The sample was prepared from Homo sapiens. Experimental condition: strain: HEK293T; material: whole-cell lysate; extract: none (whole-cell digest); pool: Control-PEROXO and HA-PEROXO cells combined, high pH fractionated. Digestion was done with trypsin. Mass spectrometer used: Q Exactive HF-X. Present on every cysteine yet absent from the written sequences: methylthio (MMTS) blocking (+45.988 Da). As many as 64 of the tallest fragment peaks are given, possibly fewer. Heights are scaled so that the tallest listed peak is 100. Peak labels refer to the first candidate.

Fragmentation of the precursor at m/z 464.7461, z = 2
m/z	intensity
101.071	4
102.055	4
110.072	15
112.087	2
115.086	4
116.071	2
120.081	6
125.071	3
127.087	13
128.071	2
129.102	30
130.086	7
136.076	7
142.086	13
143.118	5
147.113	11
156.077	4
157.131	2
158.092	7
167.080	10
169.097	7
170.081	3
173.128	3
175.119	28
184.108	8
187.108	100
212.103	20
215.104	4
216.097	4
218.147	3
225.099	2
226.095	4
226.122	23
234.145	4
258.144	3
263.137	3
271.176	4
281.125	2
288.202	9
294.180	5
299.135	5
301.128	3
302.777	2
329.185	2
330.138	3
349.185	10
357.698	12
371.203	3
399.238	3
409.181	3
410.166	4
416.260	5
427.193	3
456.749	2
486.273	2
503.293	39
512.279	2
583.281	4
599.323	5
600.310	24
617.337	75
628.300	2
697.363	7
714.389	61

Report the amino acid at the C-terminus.
R = arginine.

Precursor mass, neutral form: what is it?
It comes to 927.478 Da, via (m/z − 1.00728) × 2.

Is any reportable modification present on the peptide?
No, nothing to report.

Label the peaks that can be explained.
175.12  y1 +R
288.20  y2 +L
416.26  y3 +Q
503.29  y4 +S
617.34  y5 +N
714.39  y6 +P
357.70  y6++
215.10  b2 +DV
158.09  y1-NH3
271.18  y2-NH3
399.24  y3-NH3
599.32  y5-H2O
600.31  y5-NH3
697.36  y6-NH3
349.19  y6-NH3++
187.11  a2
184.11  internal PN-CO
212.10  internal PN
216.10  internal SQ
281.13  internal PNS-H2O
299.14  internal PNS
330.14  internal NSQ
427.19  internal PNSQ
101.07  immonium Q
112.09  immonium R-NH3

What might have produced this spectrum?
#1 DVPNSQLR, probability 99%

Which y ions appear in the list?
y1, y2, y3, y4, y5 and y6.